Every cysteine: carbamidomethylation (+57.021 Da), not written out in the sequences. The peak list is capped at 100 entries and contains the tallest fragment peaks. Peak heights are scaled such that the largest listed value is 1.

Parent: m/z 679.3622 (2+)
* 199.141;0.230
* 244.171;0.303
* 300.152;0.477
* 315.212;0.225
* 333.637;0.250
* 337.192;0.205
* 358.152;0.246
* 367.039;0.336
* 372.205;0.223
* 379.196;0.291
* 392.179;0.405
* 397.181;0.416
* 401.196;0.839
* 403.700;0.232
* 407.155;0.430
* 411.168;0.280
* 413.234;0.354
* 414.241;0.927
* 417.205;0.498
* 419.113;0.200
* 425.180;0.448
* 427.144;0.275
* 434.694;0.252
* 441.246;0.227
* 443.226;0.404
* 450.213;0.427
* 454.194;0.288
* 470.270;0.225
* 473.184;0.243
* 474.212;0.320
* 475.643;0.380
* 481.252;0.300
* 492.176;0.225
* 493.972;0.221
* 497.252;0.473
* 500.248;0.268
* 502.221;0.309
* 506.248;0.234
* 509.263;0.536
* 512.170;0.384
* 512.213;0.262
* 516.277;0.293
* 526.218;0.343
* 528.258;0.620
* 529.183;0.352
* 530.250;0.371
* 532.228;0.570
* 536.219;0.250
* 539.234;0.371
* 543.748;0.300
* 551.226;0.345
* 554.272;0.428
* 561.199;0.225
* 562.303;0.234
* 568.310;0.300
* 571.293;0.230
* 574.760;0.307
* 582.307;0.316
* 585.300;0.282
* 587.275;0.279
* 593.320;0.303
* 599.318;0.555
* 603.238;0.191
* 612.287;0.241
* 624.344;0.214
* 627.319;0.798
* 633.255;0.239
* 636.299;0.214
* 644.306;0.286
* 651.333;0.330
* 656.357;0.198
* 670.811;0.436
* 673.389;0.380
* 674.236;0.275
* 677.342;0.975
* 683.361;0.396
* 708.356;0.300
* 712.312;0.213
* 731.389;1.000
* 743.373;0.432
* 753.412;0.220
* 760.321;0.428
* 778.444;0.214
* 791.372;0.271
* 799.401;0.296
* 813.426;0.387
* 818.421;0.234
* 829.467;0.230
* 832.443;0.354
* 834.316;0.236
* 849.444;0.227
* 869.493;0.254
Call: K[+56.0262]DLDVWMVAPK
Est. probability: 30%
Alternatives: -
Neutral mass: 1356.710 Da
Fragment ions: b2 = 300.152; b3 = 413.234; b4 = 528.258; b5 = 627.319; y6 = 731.389; b6 = 813.426

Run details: For digestion, trypsin was used.